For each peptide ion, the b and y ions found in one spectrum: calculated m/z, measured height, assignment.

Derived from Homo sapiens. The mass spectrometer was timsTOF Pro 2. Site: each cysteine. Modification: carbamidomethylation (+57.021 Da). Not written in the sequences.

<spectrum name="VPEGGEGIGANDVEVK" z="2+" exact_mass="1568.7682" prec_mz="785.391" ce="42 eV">
<mzs>1470.707 1373.654 1244.612 1195.559 1187.590 1130.569 1096.491 1001.526 981.464 944.505 831.421 796.384 774.399 739.362 703.362 589.319 474.292 383.193 375.224 246.181</mzs>
<intensities>319 346 481 141 400 276 243 400 346 335 562 622 573 400 368 627 897 411 697 1000</intensities>
<annotation>"y15" "y14" "y13" "b13" "y12" "y11" "b12" "y10" "b11" "y9" "y8" "b9" "y7" "b8" "y6" "y5" "y4" "b4" "y3" "y2"</annotation>
</spectrum>

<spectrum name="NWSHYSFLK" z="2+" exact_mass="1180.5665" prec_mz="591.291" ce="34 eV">
<mzs>922.384 881.452 794.420 775.316 688.284 657.361 525.220 494.297 388.162 301.130</mzs>
<intensities>270 689 47 461 321 756 378 632 782 1000</intensities>
<annotation>"b7" "y7" "y6" "b6" "b5" "y5" "b4" "y4" "b3" "b2"</annotation>
</spectrum>

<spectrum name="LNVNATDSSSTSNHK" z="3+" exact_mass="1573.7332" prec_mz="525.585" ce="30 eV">
<mzs>1248.545 1134.502 1063.465 962.417 847.390 760.358 728.357 674.310 673.326 624.776 586.294 532.236 512.283 485.247 398.215 243.127</mzs>
<intensities>402 667 477 667 494 322 132 52 356 770 419 845 1000 483 695 988</intensities>
<annotation>"y12" "y11" "y10" "y9" "y8" "y7" "b7" "y13²⁺" "y6" "y12²⁺" "y5" "y10²⁺" "b5" "y4" "y3" "y4²⁺"</annotation>
</spectrum>

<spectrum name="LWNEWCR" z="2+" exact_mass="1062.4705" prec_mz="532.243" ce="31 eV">
<mzs>950.394 764.314 650.271 543.256 521.229 335.150 300.171</mzs>
<intensities>510 1000 436 552 613 568 197</intensities>
<annotation>"y6" "y5" "y4" "b4" "y3" "y2" "b2"</annotation>
</spectrum>

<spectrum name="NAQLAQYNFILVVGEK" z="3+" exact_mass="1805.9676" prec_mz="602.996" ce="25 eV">
<mzs>1181.656 1163.584 1050.500 1018.593 904.550 903.432 811.451 789.389 757.482 747.422 655.361 644.398 626.326 591.332 531.314 498.267 432.245 427.230 379.245 333.177 276.155</mzs>
<intensities>311 221 218 303 382 447 436 1000 496 375 425 886 561 318 696 518 357 432 221 311 811</intensities>
<annotation>"y10" "b10" "b9" "y9" "y8" "b8" "y14²⁺" "b7" "y7" "y13²⁺" "y11²⁺" "y6" "b6" "y10²⁺" "y5" "b5" "y4" "b4" "y7²⁺" "y3" "y2"</annotation>
</spectrum>

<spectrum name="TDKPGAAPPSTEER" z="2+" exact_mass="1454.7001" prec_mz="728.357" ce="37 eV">
<mzs>1111.538 1014.485 886.427 815.389 641.325 570.288 345.177</mzs>
<intensities>302 333 686 535 572 1000 742</intensities>
<annotation>"y11" "y10" "y8" "y7" "b7" "b6" "b3"</annotation>
</spectrum>

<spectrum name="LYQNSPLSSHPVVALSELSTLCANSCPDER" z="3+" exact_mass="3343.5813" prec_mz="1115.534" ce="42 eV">
<mzs>1415.181 1409.578 1335.166 1221.499 1119.094 1108.415 1012.028 948.384 911.970 903.457 877.347 847.449 803.933 763.304 711.872 676.272 606.288 516.241 405.213</mzs>
<intensities>422 374 578 603 795 343 398 440 506 614 72 855 1000 621 621 837 668 603 542</intensities>
<annotation>"b26²⁺" "y12" "b25²⁺" "y10" "b21²⁺" "y9" "b19²⁺" "y8" "b17²⁺" "b8" "y7" "b16²⁺" "b15²⁺" "y6" "b13²⁺" "y5" "b5" "y4" "b3"</annotation>
</spectrum>

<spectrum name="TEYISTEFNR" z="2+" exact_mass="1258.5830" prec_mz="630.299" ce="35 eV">
<mzs>1029.500 866.437 753.353 666.321 565.273 507.245 436.230 394.161 231.098</mzs>
<intensities>197 316 1000 320 299 422 146 412 388</intensities>
<annotation>"y8" "y7" "y6" "y5" "y4" "b4" "y3" "b3" "b2"</annotation>
</spectrum>

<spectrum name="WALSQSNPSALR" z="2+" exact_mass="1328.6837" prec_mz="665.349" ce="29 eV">
<mzs>1143.612 1072.575 1042.495 971.458 959.490 872.458 787.373 744.400 673.330 657.368 586.298 543.325 458.240 446.272 371.208 359.240 258.124</mzs>
<intensities>266 224 171 189 727 339 210 1000 117 173 140 523 248 393 105 365 593</intensities>
<annotation>"y11" "y10" "b10" "b9" "y9" "y8" "b7" "y7" "b6" "y6" "b5" "y5" "b4" "y4" "b3" "y3" "b2"</annotation>
</spectrum>

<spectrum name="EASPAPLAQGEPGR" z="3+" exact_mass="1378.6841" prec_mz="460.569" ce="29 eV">
<mzs>666.346 643.316 553.262 515.257 498.267 458.236 414.222</mzs>
<intensities>541 273 716 1000 423 510 351</intensities>
<annotation>"b7" "y6" "b6" "y5" "y10²⁺" "y4" "y8²⁺"</annotation>
</spectrum>

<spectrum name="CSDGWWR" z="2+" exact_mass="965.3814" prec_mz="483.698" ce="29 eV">
<mzs>806.358 719.326 604.299 547.278 361.198</mzs>
<intensities>771 1000 674 830 593</intensities>
<annotation>"y6" "y5" "y4" "y3" "y2"</annotation>
</spectrum>

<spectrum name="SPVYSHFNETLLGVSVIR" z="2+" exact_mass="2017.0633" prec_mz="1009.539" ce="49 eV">
<mzs>1571.854 1275.600 1200.695 1162.516 1086.652 1061.469 957.609 856.561 818.383 743.477 671.315 630.393 573.372 534.256 474.303 447.224 284.160</mzs>
<intensities>741 295 241 608 126 271 307 343 572 506 542 608 1000 578 861 614 554</intensities>
<annotation>"y14" "b11" "y11" "b10" "y10" "b9" "y9" "y8" "b7" "y7" "b6" "y6" "y5" "b5" "y4" "b4" "b3"</annotation>
</spectrum>

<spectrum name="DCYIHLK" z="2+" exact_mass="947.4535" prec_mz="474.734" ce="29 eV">
<mzs>673.403 510.340 439.128 397.256 276.065 260.197</mzs>
<intensities>1000 583 597 403 547 906</intensities>
<annotation>"y5" "y4" "b3" "y3" "b2" "y2"</annotation>
</spectrum>

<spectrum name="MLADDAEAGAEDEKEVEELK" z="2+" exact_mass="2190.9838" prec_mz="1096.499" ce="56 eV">
<mzs>1446.696 1247.600 1118.558 874.488 817.340 746.303 546.223 518.282 389.239</mzs>
<intensities>569 780 1000 587 707 459 596 459 908</intensities>
<annotation>"y13" "y10" "y9" "y7" "b8" "b7" "b5" "y4" "y3"</annotation>
</spectrum>